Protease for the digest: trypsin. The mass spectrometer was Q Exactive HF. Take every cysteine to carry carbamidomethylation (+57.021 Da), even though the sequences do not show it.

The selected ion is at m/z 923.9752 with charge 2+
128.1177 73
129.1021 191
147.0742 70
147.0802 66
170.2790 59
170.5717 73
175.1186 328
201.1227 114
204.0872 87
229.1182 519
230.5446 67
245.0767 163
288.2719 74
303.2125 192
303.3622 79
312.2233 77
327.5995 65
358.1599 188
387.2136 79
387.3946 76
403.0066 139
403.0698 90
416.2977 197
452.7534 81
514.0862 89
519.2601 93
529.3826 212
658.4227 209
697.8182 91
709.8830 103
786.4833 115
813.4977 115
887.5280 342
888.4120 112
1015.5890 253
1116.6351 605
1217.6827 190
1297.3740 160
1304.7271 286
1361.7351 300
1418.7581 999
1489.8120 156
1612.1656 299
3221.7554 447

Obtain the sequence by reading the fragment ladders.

Since the precursor at m/z 923.9752 has charge 2+, its neutral mass is 1845.936 Da.

From the C-terminus, the y series, with water plus one proton (19.018) as its origin:
y1 175.1186: +156.1008 = R
y2 303.2125: +128.0939 = K
y3 416.2977: +113.0852 = L/I
y4 529.3826: +113.0849 = L/I
y5 658.4227: +129.0401 = E
y6 786.4833: +128.0606 = Q
y7 887.5280: +101.0447 = T
y8 1015.5890: +128.0610 = Q
y9 1116.6351: +101.0461 = T
y10 1217.6827: +101.0476 = T
y11 1304.7271: +87.0444 = S
y12 1361.7351: +57.0080 = G
y13 1418.7581: +57.0230 = G
Subtracting the last y ion from MH+: 428.19 = unidentified residues

Beginning at a proton (1.007), read the b ions from the N-terminus:
b2 229.1182: +228.1109 = possibly D + L/I, or E + V, or M + P
b3 358.1599: +129.0417 = E

Across the two ladders, b 358.1599 to the complement of y 1418.7581: 71.03 = A

That gives {228.1109}EAGGSTTQTQELLKR; these steps do not settle the rest. L = Leu or Ile.

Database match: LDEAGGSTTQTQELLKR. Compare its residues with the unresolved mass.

LD accounts for the 228.1109 gap (calc. 228.111).
Its calculated mass is 1845.943 Da, and the precursor gives 1845.936.

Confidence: 99%
Fragment assignments: 175.1186: y1, 303.2125: y2, 416.2977: y3, 529.3826: y4, 658.4227: y5, 786.4833: y6, 887.5280: y7, 1015.5890: y8, 1116.6351: y9, 1217.6827: y10, 1304.7271: y11, 1361.7351: y12, 1418.7581: y13, 709.8830: y13 2+, 229.1182: b2, 358.1599: b3, 201.1227: a2, 245.0767: int(DE)